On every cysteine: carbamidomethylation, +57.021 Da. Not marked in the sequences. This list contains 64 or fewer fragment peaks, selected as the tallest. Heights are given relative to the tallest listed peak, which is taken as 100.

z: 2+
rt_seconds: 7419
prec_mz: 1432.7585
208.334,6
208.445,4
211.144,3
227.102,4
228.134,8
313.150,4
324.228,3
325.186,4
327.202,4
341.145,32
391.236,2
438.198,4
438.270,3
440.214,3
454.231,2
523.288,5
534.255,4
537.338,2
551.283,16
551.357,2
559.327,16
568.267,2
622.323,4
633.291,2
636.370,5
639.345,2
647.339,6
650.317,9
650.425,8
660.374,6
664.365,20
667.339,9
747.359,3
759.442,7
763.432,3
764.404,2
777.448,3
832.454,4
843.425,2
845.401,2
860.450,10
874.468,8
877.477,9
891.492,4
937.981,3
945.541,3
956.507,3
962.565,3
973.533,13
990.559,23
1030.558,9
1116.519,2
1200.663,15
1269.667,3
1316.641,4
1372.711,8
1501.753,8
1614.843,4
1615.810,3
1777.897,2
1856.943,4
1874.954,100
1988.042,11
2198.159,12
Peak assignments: 391.24 [y3]; 559.33 [y5]; 660.37 [y6]; 759.44 [y7]; 874.47 [y8]; 973.53 [y9]; 1030.56 [y10]; 1200.66 [y12]; 1372.71 [y14]; 1501.75 [y15]; 1614.84 [y16]; 1777.90 [y17]; 1874.95 [y18]; 937.98 [y18++]; 1988.04 [y19]; 2198.16 [y21]; 1269.67 [y24++]; 228.13 [b2]; 327.20 [b3]; 667.34 [b6]; 877.48 [b8]; 990.56 [b9]; 956.51 [y9-NH3]; 1856.94 [y18-H2O]; 650.32 [b6-NH3]; 747.36 [b7-NH3]; 860.45 [b8-NH3]; 639.35 [a6]; 962.57 [a9]; 211.14 [internal PI]; 227.10 [internal PE]; 324.23 [internal PII]; 325.19 [internal NPI]; 341.15 [internal PEN]; 438.20 [internal PENP]; 438.27 [internal NPII]; 440.21 [internal NVPE]; 454.23 [internal ENPI]; 551.28 [internal PENPI]; 664.37 [internal PENPII]
Top hit: LNVPENPIIPYIEGDGIGVDVTPAMLK
Posterior probability: 0.99
Modifications: none | Elemental formula: C130H210N30O40S | Calculated mass: 2863.5041 Da | Matched intensity: 83% | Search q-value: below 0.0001 | Protein match: Isocitrate dehydrogenase [NADP] (icd, P08200) | Protein positions: 21-47 | Taxon: Escherichia coli | Observed mass: 2863.502 Da

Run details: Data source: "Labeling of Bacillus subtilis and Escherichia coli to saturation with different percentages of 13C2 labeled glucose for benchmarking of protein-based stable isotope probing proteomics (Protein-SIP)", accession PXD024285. Organisms in this study: Escherichia coli and Bacillus subtilis subsp. subtilis 6051-HGW. The sample: strain: K12; material: cells; medium: M9 minimal medium with glucose; treatment: glucose-2-13C labeling; dose: 0% 13C2 glucose (natural abundance). Digestion: trypsin. Run on Q Exactive Plus, fragmented with HCD.